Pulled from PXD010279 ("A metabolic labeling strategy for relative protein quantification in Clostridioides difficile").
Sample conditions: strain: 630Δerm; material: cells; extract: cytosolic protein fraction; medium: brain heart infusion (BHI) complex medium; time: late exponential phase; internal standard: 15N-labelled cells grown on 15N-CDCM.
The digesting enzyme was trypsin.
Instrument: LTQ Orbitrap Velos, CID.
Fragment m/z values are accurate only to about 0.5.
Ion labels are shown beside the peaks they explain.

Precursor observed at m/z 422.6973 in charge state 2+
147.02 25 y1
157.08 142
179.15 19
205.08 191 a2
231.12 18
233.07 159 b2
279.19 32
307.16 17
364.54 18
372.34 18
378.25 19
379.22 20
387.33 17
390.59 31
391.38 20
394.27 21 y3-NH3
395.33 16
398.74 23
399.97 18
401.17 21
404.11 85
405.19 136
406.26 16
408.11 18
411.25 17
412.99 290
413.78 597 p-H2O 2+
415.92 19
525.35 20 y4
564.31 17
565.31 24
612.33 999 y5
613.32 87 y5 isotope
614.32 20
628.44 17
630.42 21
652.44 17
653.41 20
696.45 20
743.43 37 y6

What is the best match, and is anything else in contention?
TMSNYTK
Conf.: very high
Could also be: none close

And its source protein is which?
GTPase Der (der, Q182W6), residues 308 to 314.

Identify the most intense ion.
Ion y5 is the peak at m/z 612.33: the last 5 residues (SNYTK), charge 1+.

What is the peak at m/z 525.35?
m/z 525.35 is assigned as y4, that is, the last 4 residues (NYTK), charge 1+.